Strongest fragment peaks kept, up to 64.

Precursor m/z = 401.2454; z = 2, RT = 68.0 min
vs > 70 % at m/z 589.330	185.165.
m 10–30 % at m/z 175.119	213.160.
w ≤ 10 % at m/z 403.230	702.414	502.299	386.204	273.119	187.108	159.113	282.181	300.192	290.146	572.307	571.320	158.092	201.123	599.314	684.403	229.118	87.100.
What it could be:
  VISVLDR 99%
Modifications: none
Precursor error: +0.8 ppm
Bond coverage: 6 of 6
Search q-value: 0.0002
Order not shown by the fragments: none
Ion assignments:
mz,ion
175.119,y1
290.146,y2
403.230,y3
502.299,y4
589.330,y5
702.414,y6
213.160,b2
300.192,b3
158.092,y1-17
273.119,y2-17
386.204,y3-17
571.320,y5-18
572.307,y5-17
684.403,y6-18
282.181,b3-18
185.165,a2
159.113,int(SV-28)
187.108,int(SV)
201.123,int(IS)
229.118,int(LD)

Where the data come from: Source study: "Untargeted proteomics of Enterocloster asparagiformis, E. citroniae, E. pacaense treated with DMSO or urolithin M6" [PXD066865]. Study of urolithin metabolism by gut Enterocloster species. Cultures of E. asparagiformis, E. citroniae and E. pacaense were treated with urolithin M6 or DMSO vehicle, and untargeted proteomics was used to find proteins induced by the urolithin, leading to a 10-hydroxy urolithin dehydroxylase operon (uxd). Sample details: material: cell lysate; treatment: vehicle (DMSO); time: 4 h. enzyme=trypsin. MS/MS acquired on Orbitrap Fusion.